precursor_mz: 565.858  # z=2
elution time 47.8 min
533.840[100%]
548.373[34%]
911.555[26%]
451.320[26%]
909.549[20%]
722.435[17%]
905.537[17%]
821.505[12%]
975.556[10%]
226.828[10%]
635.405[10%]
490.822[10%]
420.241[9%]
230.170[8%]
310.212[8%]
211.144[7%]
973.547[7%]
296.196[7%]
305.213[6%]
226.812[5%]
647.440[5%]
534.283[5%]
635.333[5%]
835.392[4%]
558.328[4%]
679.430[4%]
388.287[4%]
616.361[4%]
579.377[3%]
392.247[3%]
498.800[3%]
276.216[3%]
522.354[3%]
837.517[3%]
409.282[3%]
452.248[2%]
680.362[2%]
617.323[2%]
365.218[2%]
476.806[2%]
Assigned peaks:
- b2, 211.144
- internal-PVV, 296.196
- intact tag, 305.213
- b3, 310.212
- b4, 409.282
- y1, 451.320
- y2, 548.373
- y3, 635.405
- y4, 722.435
- y5, 821.505
Peptide: IPVVSSPK[TMTpro]
How sure: high, 99%
Explained intensity: 31%
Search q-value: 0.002
Precursor neutral mass: 1129.701 Da
Residues whose order the peaks leave open: I1-P2

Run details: Proteins were proteolysed with trypsin. The instrument used was Orbitrap Fusion Lumos.